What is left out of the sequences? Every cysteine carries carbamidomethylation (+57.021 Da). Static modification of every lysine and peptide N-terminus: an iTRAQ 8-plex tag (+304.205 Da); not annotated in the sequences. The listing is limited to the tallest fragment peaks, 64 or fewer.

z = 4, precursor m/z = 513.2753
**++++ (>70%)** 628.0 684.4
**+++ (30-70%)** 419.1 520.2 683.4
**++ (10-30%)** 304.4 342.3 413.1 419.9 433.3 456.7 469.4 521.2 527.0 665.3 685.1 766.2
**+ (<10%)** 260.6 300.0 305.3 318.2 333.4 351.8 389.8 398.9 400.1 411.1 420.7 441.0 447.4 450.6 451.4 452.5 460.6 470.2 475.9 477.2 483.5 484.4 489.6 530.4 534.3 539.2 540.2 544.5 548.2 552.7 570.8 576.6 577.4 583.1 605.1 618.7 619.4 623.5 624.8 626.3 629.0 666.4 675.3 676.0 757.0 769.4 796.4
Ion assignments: 304.4 (y2 +ER), 433.3 (y3 +E), 520.2 (y4 +S), 683.4 (y5 +Y), 342.3 (y5(2+)), 796.4 (y6 +L), 456.7 (y7(2+) +D), 469.4 (b3(2+) +TKV), 527.0 (b4(2+) +D), 628.0 (b6(2+) +SD), 684.4 (b7(2+) +L), 766.2 (b8(2+) +Y), 665.3 (y5-H2O), 521.2 (y4 isotope)
Candidate peptides: {"TKVDSDLYSEER": 0.99}
Chemical formula: C74[13C]14H144N22[15N]2O31; Calculated mass: 2049.0840 Da; Matched intensity: 63%; Backbone bonds with an ion: 8 of 11; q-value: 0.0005; Stretches of unproven order: T1-V3, E11-R12

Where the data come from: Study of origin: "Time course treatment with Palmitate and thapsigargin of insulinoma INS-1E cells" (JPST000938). This one is from Rattus rattus. Sample details: material: INS-1E insulinoma cells; strain: INS-1E. The proteins underwent trypsin digestion. The fragmentation method was CID, and the measurements were made on LTQ Orbitrap Velos. Fragment masses are of low resolution, good to about 0.5 m/z.